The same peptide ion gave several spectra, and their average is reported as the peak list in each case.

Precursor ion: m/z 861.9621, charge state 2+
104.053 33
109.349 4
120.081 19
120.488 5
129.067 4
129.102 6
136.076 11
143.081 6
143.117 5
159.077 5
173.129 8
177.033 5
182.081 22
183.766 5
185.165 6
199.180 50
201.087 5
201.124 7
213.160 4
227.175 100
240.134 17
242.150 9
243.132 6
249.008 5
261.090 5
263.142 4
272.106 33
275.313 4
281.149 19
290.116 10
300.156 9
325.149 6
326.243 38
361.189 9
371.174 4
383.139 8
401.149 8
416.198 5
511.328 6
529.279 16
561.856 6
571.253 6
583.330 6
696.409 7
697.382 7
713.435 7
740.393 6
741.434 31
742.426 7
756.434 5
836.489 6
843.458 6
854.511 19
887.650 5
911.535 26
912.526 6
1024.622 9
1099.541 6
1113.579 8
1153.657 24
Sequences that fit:
1. LLVMGGGIIGLEMGTVY (confidence 0.99)
Modifications: none
Molecular formula: C78H131N17O22S2
Explained intensity: 68%
Cleavages seen: 9 of 16
Order not shown by the fragments: M4-I8, M13-T15
Assignments:
104.053: immonium M
136.076: immonium Y
159.077: internal GT
173.129: internal TV-CO
182.081: y(1)
185.165: internal LV-CO
199.180: a(2)
201.124: internal TV
213.160: internal LV
227.175: b(2)
243.132: internal LE
261.090: internal EM
263.142: y(2)-H2O
272.106: internal MGT-H2O
281.149: y(2)
290.116: internal MGT
300.156: internal GLE
326.243: b(3)
713.435: a(8)
741.434: b(8)
742.426: b(8) isotope
854.511: b(9)
911.535: b(10)
912.526: b(10) isotope
1024.622: b(11)
1153.657: b(12)

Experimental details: The sample under study is from Escherichia coli. Fragmentation was done with HCD.